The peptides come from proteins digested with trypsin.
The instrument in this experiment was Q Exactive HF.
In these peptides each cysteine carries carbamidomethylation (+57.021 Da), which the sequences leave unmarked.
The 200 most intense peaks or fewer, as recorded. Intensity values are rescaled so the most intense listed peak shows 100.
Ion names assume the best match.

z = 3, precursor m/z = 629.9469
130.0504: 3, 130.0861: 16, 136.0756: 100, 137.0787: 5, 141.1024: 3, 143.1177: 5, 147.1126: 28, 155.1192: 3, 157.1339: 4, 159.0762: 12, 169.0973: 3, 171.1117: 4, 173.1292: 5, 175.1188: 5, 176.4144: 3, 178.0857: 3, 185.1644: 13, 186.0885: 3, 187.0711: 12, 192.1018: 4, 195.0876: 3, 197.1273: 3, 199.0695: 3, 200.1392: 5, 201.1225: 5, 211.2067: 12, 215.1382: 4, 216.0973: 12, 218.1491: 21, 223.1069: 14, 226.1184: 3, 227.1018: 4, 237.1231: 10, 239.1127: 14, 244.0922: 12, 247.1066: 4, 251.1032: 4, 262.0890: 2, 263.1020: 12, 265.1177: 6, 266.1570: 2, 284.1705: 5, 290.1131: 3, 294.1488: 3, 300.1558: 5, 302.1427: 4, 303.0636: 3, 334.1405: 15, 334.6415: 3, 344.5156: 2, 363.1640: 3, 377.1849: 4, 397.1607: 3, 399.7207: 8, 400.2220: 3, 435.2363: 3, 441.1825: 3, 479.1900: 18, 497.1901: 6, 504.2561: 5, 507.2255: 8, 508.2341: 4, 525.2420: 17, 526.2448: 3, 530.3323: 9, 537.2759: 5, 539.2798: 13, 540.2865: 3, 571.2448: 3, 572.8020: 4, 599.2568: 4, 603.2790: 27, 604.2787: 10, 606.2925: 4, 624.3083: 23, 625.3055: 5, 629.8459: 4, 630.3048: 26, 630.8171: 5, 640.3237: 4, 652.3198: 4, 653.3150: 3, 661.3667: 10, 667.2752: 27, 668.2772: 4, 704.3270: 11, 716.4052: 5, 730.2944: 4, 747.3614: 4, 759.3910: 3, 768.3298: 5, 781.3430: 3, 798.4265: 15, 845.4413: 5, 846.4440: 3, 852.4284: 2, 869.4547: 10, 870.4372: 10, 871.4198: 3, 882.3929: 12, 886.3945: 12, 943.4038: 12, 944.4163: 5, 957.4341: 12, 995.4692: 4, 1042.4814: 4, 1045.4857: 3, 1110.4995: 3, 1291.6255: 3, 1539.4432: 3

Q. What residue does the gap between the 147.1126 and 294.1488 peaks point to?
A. Delta = 147.0362; match: methionine (M) with oxidation (residue mass 147.0354).

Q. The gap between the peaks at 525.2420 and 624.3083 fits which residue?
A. The observed gap, 99.0663, agrees with the residue mass of valine (V), 99.0684.

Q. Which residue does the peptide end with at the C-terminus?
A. Residue: lysine (K).

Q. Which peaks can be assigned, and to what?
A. 147.1126 y1 +K, 294.1488 y2 +M[Oxidation], 441.1825 y3 +M[Oxidation], 667.2752 y5 +PE, 334.1405 y5 2+, 768.3298 y6 +T, 239.1127 b2 +TH, 525.2420 b5 +NTA, 624.3083 b6 +V, 886.3945 b8 +FD, 957.4341 b9 +A, 130.0861 y1-NH3, 603.2790 y5-CH4SO, 302.1427 y5-CH4SO 2+, 704.3270 y6-CH4SO, 507.2255 b5-H2O, 606.2925 b6-H2O, 377.1849 b7-H2O 2+, 944.4163 p 2+, 136.0756 Imm-Y, 137.0787 Imm-Y isotope, 334.6415 y5 2+ isotope, 526.2448 b5 isotope, 604.2787 y5-CH4SO isotope, 668.2772 y5 isotope

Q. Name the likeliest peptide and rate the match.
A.
#1 THNTAVFDAYTPEM[Oxidation]M[Oxidation]K | 0.99

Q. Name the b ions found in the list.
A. b2, b5, b6, b8 and b9.

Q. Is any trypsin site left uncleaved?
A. Missed cleavages: none.

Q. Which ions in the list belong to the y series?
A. y1, y2, y3, y5 and y6.